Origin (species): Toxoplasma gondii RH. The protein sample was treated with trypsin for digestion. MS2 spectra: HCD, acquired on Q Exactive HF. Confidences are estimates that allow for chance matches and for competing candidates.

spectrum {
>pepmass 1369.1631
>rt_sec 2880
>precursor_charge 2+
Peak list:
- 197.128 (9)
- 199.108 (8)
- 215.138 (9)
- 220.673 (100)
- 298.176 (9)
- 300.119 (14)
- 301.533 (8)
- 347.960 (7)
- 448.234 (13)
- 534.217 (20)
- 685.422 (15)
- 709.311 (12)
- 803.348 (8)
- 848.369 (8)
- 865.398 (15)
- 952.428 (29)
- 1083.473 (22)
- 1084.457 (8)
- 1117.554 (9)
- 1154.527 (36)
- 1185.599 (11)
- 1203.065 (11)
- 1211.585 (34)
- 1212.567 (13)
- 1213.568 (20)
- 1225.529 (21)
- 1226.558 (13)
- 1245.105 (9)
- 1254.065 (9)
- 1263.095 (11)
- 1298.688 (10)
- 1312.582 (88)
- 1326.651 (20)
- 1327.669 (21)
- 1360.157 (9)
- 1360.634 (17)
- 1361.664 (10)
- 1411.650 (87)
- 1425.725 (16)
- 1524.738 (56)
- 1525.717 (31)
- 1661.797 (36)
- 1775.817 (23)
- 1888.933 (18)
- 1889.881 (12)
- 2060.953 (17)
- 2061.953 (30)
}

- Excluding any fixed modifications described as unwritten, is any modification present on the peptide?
  Yes. To report: carbamidomethylation on C22 and carbamidomethylation on C23.

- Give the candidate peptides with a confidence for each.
  LTTPTYGDLNHLVSAAMSGVTC[Carbamidomethyl]C[Carbamidomethyl]LR
P(correct): 99%

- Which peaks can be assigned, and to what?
  b2-H2O (197.128) | TP internal (199.108) | b2 (215.138) | b3-H2O (298.176) | y3 (448.234) | PTYGD internal (534.217) | y5 (709.311) | y7-NH3 (848.369) | y7 (865.398) | y8 (952.428) | y9 (1083.473) | y10 (1154.527) | y22-NH3²⁺ (1203.065) | y22²⁺ (1211.585) | b11 (1213.568) | y11 (1225.529) | y12 (1312.582) | b12 (1326.651) | p-H2O²⁺ (1360.157) | p-NH3²⁺ (1360.634) | y13 (1411.650) | b13 (1425.725) | y14 (1524.738) | y15 (1661.797) | y16 (1775.817) | y17 (1888.933) | y19 (2060.953) | y19 isotope (2061.953)

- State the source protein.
  Tubulin beta chain (P10878), residues 217 to 241.

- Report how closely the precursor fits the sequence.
  Calculated m/z 1369.1589 implies an error of +3.0 ppm.

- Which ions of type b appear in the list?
  b2, b11, b12 and b13.

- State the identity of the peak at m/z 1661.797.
  The ion y15 gives the peak at m/z 1661.797; it corresponds to the last 15 residues (HLVSAAMSGVTCCLR), charge 1+.